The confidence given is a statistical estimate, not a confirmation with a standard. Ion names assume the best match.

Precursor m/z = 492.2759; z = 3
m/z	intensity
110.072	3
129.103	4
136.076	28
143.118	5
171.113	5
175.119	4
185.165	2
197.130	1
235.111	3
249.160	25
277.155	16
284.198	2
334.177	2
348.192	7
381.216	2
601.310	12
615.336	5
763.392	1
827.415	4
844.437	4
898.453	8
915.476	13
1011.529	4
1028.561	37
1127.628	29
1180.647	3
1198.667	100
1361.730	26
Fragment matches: 175.119 (y1), 601.310 (y6), 844.437 (y8), 915.476 (y9), 1028.561 (y10), 1127.628 (y11), 1198.667 (y12), 1361.730 (y13), 277.155 (b2), 348.192 (b3), 827.415 (y8-NH3), 898.453 (y9-NH3), 1011.529 (y10-NH3), 1180.647 (y12-H2O), 249.160 (a2), 143.118 (int. AV-CO), 171.113 (int. AV), 284.198 (int. AVI), 334.177 (int. YAV), 136.076 (immonium Y)
ID: LYAVIASRPGQSGR
Reliability: very strong
Mods: none
Elemental formula: C64H107N21O19
Precursor error: +0.4 ppm
Explained intensity: 94%
Precursor neutral mass: 1473.806 Da
Order taken from the database: S7-R8, P9-G13

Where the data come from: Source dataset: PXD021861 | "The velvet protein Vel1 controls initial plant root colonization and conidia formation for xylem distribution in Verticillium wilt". Species: Verticillium dahliae JR2. The study characterises the four velvet proteins of the plant-pathogenic fungus Verticillium dahliae (Vel1, Vel2, Vel3, Vos1) in development, secondary metabolism and tomato infection. For the proteomics part, GFP-tagged velvet proteins were affinity-purified from vegetative mycelium with GFP-Trap beads and compared with free GFP and wild-type controls to find interaction partners. Conditions of this sample: strain: JR2; material: mycelium; medium: potato dextrose medium; time: 72 h growth; extract: GFP-Trap affinity pull-down. The digestion used trypsin. The data come from Q Exactive HF. Fragment m/z values are singly charged equivalents where a charge could be assigned, and as recorded otherwise.